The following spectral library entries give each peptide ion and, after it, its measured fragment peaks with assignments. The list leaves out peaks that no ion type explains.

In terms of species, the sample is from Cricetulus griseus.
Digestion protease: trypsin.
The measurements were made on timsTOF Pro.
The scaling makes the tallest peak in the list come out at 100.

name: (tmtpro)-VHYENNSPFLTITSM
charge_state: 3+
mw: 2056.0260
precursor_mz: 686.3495
mz: [110.0720, 120.0820, 136.0770, 150.0600, 404.2820, 541.3390, 566.2800, 704.4070, 833.4460, 947.4860, 1044.5050, 1061.5389, 1120.5649, 1130.5490, 1148.5590, 1227.6021, 1245.6160, 1392.6820, 1588.7920]
int: [70, 46, 100, 32, 11, 17, 12, 6, 16, 18, 7, 32, 6, 69, 67, 20, 18, 31, 11]
ion: ["imm(H)", "imm(F)", "imm(Y)", "y1", "b1", "b2", "b7-17^2", "b3", "b4", "b5", "b6-17", "b6", "a7", "b7-18", "b7", "b8-18", "b8", "b9", "b11-18"]
Match confidence: almost certain